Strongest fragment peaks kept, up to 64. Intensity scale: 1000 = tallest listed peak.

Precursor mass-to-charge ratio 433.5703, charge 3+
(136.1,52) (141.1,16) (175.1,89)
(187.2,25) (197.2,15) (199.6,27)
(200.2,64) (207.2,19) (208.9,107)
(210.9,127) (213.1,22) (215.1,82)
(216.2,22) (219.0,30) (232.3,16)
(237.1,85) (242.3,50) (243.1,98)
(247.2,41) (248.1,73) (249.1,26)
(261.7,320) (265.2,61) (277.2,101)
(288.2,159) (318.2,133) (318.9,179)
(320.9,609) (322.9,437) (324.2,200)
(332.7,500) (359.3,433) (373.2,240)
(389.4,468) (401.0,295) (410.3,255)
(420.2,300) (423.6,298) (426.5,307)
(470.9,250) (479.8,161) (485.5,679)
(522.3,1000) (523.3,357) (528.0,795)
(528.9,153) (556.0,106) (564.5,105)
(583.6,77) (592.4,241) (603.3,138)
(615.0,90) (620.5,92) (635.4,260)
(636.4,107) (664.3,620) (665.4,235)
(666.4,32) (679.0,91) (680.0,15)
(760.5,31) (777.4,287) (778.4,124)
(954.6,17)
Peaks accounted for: 175.1 [y1], 288.2 [y2], 359.3 [y3], 522.3 [y4], 261.7 [y4++], 635.4 [y5], 318.2 [y5++], 564.5 [y9++], 664.3 [b7], 332.7 [b7++], 777.4 [b8], 389.4 [b8++], 470.9 [b9++], 136.1 [imm Y], 523.3 [y4 isotope], 636.4 [y5 isotope], 665.4 [b7 isotope], 778.4 [b8 isotope]
Candidates, best first:
* GGGH(+57.02)VAQIYAIR: 45%
* (+57.02)-GGGHVAQIYAIR: 25%
* other: 30%
The fragments leave the site open.
Precursor neutral mass: 1297.689 Da

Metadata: The study covers Homo sapiens and Mus musculus. Sample conditions: method: CID, ion trap MS/MS peak list (MaxQuant). Cleaved with trypsin. Expect fragment mass errors of up to 0.5 m/z.